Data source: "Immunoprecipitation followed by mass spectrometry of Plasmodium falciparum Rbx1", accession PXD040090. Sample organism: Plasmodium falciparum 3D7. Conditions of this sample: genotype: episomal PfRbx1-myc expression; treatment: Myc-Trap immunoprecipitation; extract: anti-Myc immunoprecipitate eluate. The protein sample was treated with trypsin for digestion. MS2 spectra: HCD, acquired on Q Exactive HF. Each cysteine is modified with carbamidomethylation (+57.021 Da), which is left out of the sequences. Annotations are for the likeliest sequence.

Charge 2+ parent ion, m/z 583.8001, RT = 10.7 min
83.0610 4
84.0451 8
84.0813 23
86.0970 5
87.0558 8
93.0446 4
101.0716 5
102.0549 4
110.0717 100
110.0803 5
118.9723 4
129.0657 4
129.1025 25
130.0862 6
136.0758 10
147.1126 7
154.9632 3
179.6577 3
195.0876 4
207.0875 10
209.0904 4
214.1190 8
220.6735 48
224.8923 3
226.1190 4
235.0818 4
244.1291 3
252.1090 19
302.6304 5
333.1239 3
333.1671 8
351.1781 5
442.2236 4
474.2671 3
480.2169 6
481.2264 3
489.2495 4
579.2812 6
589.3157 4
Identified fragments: [(147.1126, "y1 +K"), (489.2495, "y4 +NNN"), (252.1090, "b2 +HN"), (351.1781, "b3 +V"), (480.2169, "b4 +E"), (579.2812, "b5 +V"), (129.1025, "y1-18"), (130.0862, "y1-17"), (244.1291, "y2-17"), (235.0818, "b2-17"), (333.1671, "b3-18"), (214.1190, "int(NV)"), (84.0451, "Imm-E-18"), (84.0813, "Imm-K-17"), (87.0558, "Imm-N"), (102.0549, "Imm-E"), (110.0717, "Imm-H")]
Assignment: HNVEVVNNNK, 0.99
Modifications: none; Precursor error: +1.4 ppm; Intensity explained: 63%; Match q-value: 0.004; Source protein: Prodrug activation and resistance esterase (PF3D7_0709700, Q8IBZ2); Protein's organism: Plasmodium falciparum